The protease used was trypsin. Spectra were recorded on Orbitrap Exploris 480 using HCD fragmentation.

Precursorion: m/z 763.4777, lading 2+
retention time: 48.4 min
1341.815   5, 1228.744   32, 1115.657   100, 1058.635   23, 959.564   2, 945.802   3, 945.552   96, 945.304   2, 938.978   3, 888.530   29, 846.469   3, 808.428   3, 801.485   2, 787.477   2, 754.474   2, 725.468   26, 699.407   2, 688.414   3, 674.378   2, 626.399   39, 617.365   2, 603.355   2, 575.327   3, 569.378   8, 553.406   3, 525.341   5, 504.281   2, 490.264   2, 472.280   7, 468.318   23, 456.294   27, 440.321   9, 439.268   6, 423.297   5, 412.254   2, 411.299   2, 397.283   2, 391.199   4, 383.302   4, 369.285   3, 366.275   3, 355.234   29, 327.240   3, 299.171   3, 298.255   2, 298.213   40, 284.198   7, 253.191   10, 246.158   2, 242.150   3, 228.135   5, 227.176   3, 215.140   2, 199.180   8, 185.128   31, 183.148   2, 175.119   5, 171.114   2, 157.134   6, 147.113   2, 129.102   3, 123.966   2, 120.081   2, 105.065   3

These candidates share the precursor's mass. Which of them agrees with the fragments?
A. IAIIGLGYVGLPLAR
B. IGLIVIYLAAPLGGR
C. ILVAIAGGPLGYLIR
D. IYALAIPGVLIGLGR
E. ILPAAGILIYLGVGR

The answer is A. How many b and y ions match? 17 for A, 4 for B, 5 for C, 1 for D and 2 for E.

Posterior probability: 99%
Fragment annotation:
175.119	y1
246.158	y2
456.294	y4
569.378	y5
626.399	y6
725.468	y7
888.530	y8
945.552	y9
1058.635	y10
1115.657	y11
1228.744	y12
1341.815	y13
185.128	b2
298.213	b3
411.299	b4
468.318	b5
801.485	b8
439.268	y4-NH3
157.134	a2
383.302	a4
440.321	a5
754.474	precursor-H2O 2+
171.114	internal-IG
199.180	internal-II-CO
227.176	internal-II
228.135	internal-GLG
284.198	internal-IIG
355.234	internal-AIIG
391.199	internal-GLGY
397.283	internal-IIGL